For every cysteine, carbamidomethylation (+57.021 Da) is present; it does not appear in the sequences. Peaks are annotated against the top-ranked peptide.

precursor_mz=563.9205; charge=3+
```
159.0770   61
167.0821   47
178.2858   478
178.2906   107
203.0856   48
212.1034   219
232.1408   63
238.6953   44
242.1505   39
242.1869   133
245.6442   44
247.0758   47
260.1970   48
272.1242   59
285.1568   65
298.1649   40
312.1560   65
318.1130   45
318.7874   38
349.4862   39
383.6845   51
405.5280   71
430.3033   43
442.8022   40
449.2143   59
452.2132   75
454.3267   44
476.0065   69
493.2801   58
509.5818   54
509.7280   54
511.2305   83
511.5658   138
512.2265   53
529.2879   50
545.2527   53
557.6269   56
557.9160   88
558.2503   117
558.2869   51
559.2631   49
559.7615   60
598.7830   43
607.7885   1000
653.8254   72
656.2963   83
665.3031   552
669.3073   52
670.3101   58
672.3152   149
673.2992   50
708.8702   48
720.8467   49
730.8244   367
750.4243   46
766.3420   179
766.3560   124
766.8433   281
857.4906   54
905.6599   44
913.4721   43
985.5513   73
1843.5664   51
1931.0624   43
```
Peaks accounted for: 159.08: b2; 203.09: int(AM); 212.10: b3-H2O; 232.14: y2; 247.08: int(MN(deam)); 312.16: int(N(deam)PV); 318.11: int(AMN(deam)); 383.68: y8 2+; 449.21: int(PVDH); 452.21: y9 2+; 509.73: y10 2+; 511.23: b10 2+; 557.92: prec-H2O 3+; 558.25: prec-NH3 3+; 559.26: y11 2+; 559.76: y11 2+ iso1; 598.78: y12-H2O 2+; 607.79: y12 2+; 656.30: y13-H2O 2+; 665.30: y13 2+; 669.31: y7; 730.82: y14 2+; 766.34: y15 2+; 766.36: y8; 766.84: y15 2+ iso1
Likeliest peptide: GTAMN(deam)PVDHPHGGGEGR (confidence 99%)
Error: +4.2 ppm; Share of listed intensity explained: 59%; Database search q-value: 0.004; Protein match: Large ribosomal subunit protein uL2 (rplB, P60424); Measured neutral mass: 1688.740 Da

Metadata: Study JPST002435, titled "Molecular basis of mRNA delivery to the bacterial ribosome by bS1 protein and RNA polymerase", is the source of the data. The specimen is from Escherichia coli. The protein sample was treated with trypsin for digestion. Instrument and fragmentation method: Orbitrap Fusion Lumos, HCD.